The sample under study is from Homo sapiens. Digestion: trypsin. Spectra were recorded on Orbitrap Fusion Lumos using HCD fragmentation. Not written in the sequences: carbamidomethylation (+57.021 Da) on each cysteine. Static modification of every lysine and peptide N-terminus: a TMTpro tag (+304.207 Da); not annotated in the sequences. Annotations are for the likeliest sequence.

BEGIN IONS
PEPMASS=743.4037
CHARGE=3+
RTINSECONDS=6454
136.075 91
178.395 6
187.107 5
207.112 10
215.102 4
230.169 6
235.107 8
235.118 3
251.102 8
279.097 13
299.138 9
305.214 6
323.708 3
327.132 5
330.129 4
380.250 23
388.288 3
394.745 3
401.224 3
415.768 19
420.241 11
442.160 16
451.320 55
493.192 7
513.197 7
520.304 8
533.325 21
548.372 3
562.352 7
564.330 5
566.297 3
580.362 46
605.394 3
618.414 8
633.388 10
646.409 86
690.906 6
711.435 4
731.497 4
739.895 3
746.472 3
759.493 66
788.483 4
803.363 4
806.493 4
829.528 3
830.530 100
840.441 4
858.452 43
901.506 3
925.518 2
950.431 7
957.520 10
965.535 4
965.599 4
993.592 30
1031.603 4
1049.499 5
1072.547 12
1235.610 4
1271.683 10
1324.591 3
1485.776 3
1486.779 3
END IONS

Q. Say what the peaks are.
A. {"b5": 830.530, "imm. Y": 136.075, "b3": 646.409, "b4": 759.493, "y1": 451.320, "y2": 580.362, "y4": 858.452, "b6": 993.592, "b2": 533.325, "int(YYD)": 442.160, "int(YD)": 279.097, "y6": 1072.547, "b1": 420.241, "int(AY-CO)": 207.112, "b8": 1271.683, "y5": 957.520, "int(YY-CO)": 299.138, "int(YD-CO)": 251.102, "int(AY)": 235.107, "a3": 618.414, "int(AYYD)": 513.197, "y2-H2O": 562.352, "int(YDVD)": 493.192, "intact tag": 305.214, "int(YY)": 327.132, "int(DV-CO)": 187.107, "a6": 965.599, "y4-H2O": 840.441, "int(DVD)": 330.129, "a4": 731.497, "y7": 1235.610, "int(DV)": 215.102, "b10 13C": 1486.779, "b10": 1485.776}

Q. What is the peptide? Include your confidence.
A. DLLIAYYDVDYEK - 0.99

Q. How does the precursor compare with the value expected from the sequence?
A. Error -0.8 ppm vs. calculated m/z 743.4043.